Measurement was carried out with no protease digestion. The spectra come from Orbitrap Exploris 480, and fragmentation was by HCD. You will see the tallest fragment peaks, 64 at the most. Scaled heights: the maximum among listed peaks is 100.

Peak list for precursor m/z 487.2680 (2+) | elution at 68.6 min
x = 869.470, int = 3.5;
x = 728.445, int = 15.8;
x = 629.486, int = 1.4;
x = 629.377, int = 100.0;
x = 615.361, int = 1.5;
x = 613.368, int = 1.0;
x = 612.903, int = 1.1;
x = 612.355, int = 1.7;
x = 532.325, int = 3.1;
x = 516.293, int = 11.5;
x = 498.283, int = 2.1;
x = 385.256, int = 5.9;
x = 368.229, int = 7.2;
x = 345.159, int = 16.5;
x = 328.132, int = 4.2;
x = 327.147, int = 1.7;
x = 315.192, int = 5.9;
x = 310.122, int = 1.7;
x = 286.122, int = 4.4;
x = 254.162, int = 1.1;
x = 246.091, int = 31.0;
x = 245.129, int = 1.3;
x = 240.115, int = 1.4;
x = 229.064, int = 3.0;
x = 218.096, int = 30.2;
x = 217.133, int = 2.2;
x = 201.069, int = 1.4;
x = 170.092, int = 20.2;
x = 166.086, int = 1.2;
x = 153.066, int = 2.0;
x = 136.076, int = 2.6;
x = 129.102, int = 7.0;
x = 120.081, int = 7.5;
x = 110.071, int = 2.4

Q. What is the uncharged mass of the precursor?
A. Take the m/z, subtract 1.00728, multiply what remains by 2, and you get 972.521 Da.

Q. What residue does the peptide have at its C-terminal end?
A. It is leucine or isoleucine (L/I).

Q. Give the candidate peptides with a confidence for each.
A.
1) NMVPFPRL (prob. 99%)

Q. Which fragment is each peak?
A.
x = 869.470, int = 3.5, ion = n/a;
x = 728.445, int = 15.8, ion = y6+;
x = 629.486, int = 1.4, ion = n/a;
x = 629.377, int = 100.0, ion = y5+;
x = 615.361, int = 1.5, ion = n/a;
x = 613.368, int = 1.0, ion = n/a;
x = 612.903, int = 1.1, ion = n/a;
x = 612.355, int = 1.7, ion = y5-NH3+;
x = 532.325, int = 3.1, ion = y4+;
x = 516.293, int = 11.5, ion = n/a;
x = 498.283, int = 2.1, ion = int. PFPR;
x = 385.256, int = 5.9, ion = y3+;
x = 368.229, int = 7.2, ion = y3-NH3+;
x = 345.159, int = 16.5, ion = b3+;
x = 328.132, int = 4.2, ion = b3-NH3+;
x = 327.147, int = 1.7, ion = b3-H2O+;
x = 315.192, int = 5.9, ion = y5++;
x = 310.122, int = 1.7, ion = n/a;
x = 286.122, int = 4.4, ion = n/a;
x = 254.162, int = 1.1, ion = int. PR;
x = 246.091, int = 31.0, ion = b2+;
x = 245.129, int = 1.3, ion = int. PF;
x = 240.115, int = 1.4, ion = n/a;
x = 229.064, int = 3.0, ion = b2-NH3+;
x = 218.096, int = 30.2, ion = a2+;
x = 217.133, int = 2.2, ion = int. PF-CO;
x = 201.069, int = 1.4, ion = n/a;
x = 170.092, int = 20.2, ion = n/a;
x = 166.086, int = 1.2, ion = n/a;
x = 153.066, int = 2.0, ion = n/a;
x = 136.076, int = 2.6, ion = n/a;
x = 129.102, int = 7.0, ion = n/a;
x = 120.081, int = 7.5, ion = Imm-F;
x = 110.071, int = 2.4, ion = n/a

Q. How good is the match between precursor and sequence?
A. A theoretical m/z of 487.2680 puts the error at -0.1 ppm.